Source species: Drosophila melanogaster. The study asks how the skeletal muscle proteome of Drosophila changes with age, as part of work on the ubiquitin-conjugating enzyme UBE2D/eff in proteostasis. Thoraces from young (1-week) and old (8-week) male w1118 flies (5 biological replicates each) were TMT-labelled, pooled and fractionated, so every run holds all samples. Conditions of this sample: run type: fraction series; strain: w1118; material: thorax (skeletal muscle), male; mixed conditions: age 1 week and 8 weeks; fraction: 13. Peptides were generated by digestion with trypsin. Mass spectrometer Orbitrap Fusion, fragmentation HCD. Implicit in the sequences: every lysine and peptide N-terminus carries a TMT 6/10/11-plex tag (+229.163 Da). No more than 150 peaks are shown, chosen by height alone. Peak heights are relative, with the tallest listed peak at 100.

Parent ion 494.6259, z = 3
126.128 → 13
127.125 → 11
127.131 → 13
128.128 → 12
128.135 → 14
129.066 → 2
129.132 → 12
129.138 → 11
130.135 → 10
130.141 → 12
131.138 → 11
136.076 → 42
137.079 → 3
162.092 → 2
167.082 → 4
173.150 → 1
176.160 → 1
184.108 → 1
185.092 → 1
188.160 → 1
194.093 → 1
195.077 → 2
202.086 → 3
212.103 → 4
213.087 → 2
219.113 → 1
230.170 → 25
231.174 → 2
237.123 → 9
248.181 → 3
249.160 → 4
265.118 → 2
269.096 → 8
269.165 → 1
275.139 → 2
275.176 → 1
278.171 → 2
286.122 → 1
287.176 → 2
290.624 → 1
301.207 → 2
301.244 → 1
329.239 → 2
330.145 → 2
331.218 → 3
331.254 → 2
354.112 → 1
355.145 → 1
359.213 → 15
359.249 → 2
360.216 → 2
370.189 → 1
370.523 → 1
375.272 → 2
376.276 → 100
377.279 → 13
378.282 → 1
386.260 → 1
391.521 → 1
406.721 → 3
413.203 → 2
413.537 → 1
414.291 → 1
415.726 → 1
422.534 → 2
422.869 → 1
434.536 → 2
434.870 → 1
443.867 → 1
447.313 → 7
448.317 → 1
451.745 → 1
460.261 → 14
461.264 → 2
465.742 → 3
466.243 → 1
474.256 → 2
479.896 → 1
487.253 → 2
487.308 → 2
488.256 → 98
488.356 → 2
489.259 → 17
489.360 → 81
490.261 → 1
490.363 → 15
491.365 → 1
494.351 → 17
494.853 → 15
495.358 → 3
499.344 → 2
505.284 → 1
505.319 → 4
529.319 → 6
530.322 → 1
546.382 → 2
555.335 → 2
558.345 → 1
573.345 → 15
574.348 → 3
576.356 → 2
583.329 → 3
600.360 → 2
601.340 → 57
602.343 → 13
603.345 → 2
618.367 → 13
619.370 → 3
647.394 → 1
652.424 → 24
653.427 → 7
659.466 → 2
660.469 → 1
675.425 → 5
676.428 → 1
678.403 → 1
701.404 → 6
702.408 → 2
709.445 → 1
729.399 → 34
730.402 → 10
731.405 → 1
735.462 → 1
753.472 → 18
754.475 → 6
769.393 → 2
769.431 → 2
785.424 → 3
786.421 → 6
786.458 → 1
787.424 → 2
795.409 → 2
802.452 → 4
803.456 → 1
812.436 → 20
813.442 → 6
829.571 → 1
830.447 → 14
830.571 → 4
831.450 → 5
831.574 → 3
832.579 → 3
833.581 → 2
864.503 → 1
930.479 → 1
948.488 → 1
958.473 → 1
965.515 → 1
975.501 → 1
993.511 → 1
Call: EEIQTYIK
Assignment confidence: 0.99
Precursor mass error: +1.1 ppm; Share of listed intensity explained: 78%; Backbone bonds with an ion: 7 of 7; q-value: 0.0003; Protein match: Glycerol-3-phosphate dehydrogenase (Gpo1, Q7K569); Residues: 617-624; Species: Drosophila melanogaster; Measured neutral mass: 1480.856 Da
Annotated peaks:
tag reporter	126.128
tag reporter	127.125
tag reporter	127.131
tag reporter	128.128
tag reporter	128.135
tag reporter	129.132
tag reporter	129.138
tag reporter	130.135
tag reporter	130.141
tag reporter	131.138
Imm-Y	136.076
Imm-Y 13C	137.079
cleaved tag	230.170
cleaved tag 13C	231.174
TY-CO internal	237.123
TY internal	265.118
a1+	331.218
b1+	359.213
y1-NH3+	359.249
b1+ 13C	360.216
y1+	376.276
y1+ 13C	377.279
y1+ 13C2	378.282
a2+	460.261
a2+ 13C	461.264
b2+	488.256
b2+ 13C	489.259
y2+	489.360
b2+ 13C2	490.261
y2+ 13C	490.363
y2+ 13C2	491.365
a3+	573.345
a3+ 13C	574.348
b3-H2O+	583.329
b3+	601.340
b3+ 13C	602.343
b3+ 13C2	603.345
y3+	652.424
y3+ 13C	653.427
a4+	701.404
a4+ 13C	702.408
b4+	729.399
b4+ 13C	730.402
b4+ 13C2	731.405
y4-H2O+	735.462
y4+	753.472
y4+ 13C	754.475
a5+	802.452
a5+ 13C	803.456
b5-H2O+	812.436
b5-H2O+ 13C	813.442
b5+	830.447
b5+ 13C	831.450
y5-NH3+	864.503
a6+	965.515
b6-H2O+	975.501
b6+	993.511